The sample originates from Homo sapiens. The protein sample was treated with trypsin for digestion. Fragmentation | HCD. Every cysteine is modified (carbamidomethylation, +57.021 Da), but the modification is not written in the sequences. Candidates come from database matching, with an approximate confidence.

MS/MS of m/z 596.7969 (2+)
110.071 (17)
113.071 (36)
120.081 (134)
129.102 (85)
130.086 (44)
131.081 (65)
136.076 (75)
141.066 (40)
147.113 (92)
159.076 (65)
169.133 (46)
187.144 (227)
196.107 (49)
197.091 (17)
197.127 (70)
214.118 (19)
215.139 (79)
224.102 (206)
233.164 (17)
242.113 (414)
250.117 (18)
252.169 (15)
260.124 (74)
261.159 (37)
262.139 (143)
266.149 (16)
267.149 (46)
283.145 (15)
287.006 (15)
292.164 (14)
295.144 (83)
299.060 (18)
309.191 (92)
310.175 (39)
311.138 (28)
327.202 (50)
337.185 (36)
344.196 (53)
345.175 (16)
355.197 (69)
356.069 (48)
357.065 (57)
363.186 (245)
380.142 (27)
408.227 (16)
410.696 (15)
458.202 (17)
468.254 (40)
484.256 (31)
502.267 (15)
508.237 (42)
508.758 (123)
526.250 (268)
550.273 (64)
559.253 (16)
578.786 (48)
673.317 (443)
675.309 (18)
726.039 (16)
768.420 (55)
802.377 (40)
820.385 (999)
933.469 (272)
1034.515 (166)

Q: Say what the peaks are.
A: 820.385 (y6); 673.317 (y5); 242.113 (b3-H2O); 933.469 (y7); 526.250 (y4); 363.186 (y3); 187.144 (internal TL-CO); 1034.515 (y8); 262.139 (y2); 120.081 (immonium F); 508.758 (y8-H2O++); 147.113 (y1); 129.102 (y1-H2O); 295.144 (internal FF); 215.139 (internal TL); 136.076 (immonium Y); 260.124 (b3); 197.127 (internal TL-H2O); 355.197 (b4-H2O); 159.076 (b2); 131.081 (a2); 267.149 (internal FF-CO); 130.086 (y1-NH3); 508.237 (y4-H2O); 802.377 (y6-H2O); 141.066 (b2-H2O); 261.159 (internal LF); 311.138 (internal FY); 380.142 (internal YTD); 233.164 (internal LF-CO); 458.202 (internal FFY); 408.227 (internal LFF); 559.253 (internal FFYT); 345.175 (y3-H2O); 502.267 (b5-H2O); 283.145 (internal FY-CO); 410.696 (y6++)

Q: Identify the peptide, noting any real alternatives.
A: GTTLFFYTDK (99%)

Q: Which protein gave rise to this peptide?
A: Signal-transducing adaptor protein 1 (STAP1, Q9ULZ2), residues 51 to 60.

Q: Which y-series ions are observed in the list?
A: y1, y2, y3, y4, y5, y6, y7 and y8.

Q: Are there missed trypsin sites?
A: Missed sites: 0.